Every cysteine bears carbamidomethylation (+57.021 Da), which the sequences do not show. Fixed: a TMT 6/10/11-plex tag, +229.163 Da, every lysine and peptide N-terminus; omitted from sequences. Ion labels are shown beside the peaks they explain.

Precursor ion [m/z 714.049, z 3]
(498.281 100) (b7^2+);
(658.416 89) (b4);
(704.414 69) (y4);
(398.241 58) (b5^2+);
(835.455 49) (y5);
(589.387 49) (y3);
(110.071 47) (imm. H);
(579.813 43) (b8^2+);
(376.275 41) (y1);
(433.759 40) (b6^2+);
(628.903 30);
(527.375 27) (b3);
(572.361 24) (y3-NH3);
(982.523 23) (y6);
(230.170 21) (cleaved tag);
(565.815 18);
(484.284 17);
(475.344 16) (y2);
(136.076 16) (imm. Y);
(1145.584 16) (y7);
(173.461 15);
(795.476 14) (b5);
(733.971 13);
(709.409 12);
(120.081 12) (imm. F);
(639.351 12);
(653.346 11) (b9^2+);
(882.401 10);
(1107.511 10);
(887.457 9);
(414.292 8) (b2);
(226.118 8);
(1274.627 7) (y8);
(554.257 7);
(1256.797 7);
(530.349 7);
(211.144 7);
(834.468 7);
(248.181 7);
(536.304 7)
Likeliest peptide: LALMHAEYFMN(deam)NVK
Estimated confidence: firm
Other contenders: none
Calculated monoisotopic mass: 2139.1262 Da
Share of listed intensity explained: 80%
Cleavages seen: 12 of 13
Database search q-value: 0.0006
Protein match: Kelch-like protein 10 (KLHL10, Q6JEL2)
Location: 231-244
Measured neutral mass: 2139.125 Da

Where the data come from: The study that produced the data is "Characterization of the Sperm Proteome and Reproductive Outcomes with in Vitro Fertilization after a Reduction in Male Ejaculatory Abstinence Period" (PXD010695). Sample origin: Homo sapiens. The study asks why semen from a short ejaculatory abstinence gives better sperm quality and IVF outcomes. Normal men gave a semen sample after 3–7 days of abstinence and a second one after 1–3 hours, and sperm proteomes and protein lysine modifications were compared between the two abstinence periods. Conditions of this sample: material: sperm from semen; clinical group: normal. Digest: trypsin. Data were collected with HCD fragmentation on Orbitrap Fusion.